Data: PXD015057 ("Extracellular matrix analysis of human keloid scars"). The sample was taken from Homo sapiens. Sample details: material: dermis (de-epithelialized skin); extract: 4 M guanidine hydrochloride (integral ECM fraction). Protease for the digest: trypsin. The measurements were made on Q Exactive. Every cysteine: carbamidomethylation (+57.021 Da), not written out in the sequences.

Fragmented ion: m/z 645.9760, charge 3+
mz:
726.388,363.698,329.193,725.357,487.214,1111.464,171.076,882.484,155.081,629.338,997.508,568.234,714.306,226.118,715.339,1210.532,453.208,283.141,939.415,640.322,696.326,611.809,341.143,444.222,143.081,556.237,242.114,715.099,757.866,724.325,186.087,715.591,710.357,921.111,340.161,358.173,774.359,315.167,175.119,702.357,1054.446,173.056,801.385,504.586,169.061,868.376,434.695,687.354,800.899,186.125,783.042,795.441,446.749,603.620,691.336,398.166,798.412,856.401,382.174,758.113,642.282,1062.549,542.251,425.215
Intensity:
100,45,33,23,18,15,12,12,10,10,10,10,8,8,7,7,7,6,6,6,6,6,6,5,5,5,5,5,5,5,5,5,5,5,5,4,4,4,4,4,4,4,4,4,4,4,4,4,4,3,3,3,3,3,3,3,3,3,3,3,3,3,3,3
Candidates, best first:
#1 GDKGEP[Oxidation]GGPGADGVPGKDGPR (prob. 0.75)
Fragment assignments: y(7) = 726.388 | y(7)++ = 363.698 | y(3) = 329.193 | y(16)++ = 725.357 | b(5) = 487.214 | b(13) = 1111.464 | b(4)-NH3++ = 171.076 | y(9) = 882.484 | internal-GP = 155.081 | y(6) = 629.338 | y(10) = 997.508 | b(8) = 714.306 | internal-PGA = 226.118 | b(14) = 1210.532 | internal-P[Oxidation]GGPGA = 453.208 | b(3)-H2O = 283.141 | b(11) = 939.415 | y(14)++ = 640.322 | y(13)++ = 611.809 | b(4)-NH3 = 341.143 | y(4) = 444.222 | b(13)++ = 556.237 | b(4)-H2O = 340.161 | b(4) = 358.173 | y(6)++ = 315.167 | y(1) = 175.119 | b(12) = 1054.446 | b(2) = 173.056 | b(10) = 868.376 | b(10)++ = 434.695 | internal-KG = 186.125 | internal-PGADG = 398.166 | internal-P[Oxidation]GGPG = 382.174